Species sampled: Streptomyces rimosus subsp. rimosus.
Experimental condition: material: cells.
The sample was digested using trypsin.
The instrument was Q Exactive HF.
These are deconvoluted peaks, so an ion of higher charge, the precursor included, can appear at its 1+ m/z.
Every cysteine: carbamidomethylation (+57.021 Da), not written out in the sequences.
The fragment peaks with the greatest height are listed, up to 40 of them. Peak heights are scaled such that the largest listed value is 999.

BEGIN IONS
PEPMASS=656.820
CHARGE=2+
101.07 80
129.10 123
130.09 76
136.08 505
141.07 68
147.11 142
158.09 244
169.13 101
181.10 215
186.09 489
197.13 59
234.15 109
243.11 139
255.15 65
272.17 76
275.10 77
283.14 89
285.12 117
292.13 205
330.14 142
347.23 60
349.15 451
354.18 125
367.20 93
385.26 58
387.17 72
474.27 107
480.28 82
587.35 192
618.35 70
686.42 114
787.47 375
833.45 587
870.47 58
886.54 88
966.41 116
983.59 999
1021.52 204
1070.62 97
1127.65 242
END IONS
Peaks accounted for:
y1 +K	147.11
y3 +GY	367.20
y4 +I	480.28
y8	833.45
y10 +GM	1021.52
b2 +YQ	292.13
b3 +G	349.15
y1-H2O	129.10
y1-NH3	130.09
b2-NH3	275.10
int PGQ	283.14
int PGQA	354.18
imm. Q	101.07
imm. Y	136.08
Top candidate: YQGMPGQAIGYK
Confidence: probable
Modified residues: none; Calculated monoisotopic mass: 1311.6282 Da; Bonds covered: 6 of 11; Observed mass: 1311.625 Da